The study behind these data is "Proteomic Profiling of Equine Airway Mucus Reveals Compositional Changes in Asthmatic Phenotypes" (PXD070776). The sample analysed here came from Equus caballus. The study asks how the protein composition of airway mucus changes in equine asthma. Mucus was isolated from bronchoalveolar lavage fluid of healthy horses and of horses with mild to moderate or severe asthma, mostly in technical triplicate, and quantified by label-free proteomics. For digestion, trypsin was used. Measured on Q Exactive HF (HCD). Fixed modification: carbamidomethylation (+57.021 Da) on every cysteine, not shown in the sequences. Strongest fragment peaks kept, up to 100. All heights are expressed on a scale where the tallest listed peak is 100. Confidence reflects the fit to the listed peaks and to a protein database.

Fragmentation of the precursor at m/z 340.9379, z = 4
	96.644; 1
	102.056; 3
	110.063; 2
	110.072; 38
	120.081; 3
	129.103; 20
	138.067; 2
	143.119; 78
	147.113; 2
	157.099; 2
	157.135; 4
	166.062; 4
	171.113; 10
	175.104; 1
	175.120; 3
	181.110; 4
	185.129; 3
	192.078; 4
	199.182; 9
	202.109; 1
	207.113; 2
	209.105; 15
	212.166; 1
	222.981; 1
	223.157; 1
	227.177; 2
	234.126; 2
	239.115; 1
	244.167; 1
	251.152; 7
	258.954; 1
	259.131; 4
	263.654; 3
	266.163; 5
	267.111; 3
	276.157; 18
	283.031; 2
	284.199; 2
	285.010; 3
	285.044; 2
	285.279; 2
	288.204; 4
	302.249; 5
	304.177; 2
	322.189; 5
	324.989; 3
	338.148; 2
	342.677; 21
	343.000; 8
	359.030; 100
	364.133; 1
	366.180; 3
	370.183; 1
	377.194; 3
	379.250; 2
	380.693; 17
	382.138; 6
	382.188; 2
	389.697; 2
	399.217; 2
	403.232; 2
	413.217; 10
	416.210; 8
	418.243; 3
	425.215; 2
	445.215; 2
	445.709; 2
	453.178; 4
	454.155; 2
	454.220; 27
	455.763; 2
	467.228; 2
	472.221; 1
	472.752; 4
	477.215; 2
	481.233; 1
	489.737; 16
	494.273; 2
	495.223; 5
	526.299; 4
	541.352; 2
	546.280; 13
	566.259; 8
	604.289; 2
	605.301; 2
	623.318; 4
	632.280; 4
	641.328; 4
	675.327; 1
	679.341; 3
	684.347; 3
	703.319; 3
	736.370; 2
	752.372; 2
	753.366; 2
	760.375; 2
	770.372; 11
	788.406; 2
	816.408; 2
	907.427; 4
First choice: VGLLAHEDIHKE
Estimated confidence: 0.99
Molecular formula: C60H97N17O19
Theoretical neutral mass: 1359.7147 Da
Share of listed intensity explained: 34%
Backbone bonds with an ion: 9 of 11
Peaks accounted for:
- immonium E, 102.056
- immonium H, 110.072
- a2, 129.103
- b2, 157.099
- y3^2+, 207.113
- y2-17, 259.131
- y4^2+, 263.654
- y2, 276.157
- int(GLL), 284.199
- int(LAH), 322.189
- int(AHE), 338.148
- int(DIH), 366.180
- int(IHK), 379.250
- int(HED), 382.138
- y3, 413.217
- y7-18^2+, 445.215
- y7-17^2+, 445.709
- int(AHED), 453.178
- y7^2+, 454.220
- y8^2+, 489.737
- int(DIHK), 494.273
- int(HEDI), 495.223
- y4, 526.299
- y9^2+, 546.280
- y5-18, 623.318
- y5, 641.328
- y6, 770.372
- y7, 907.427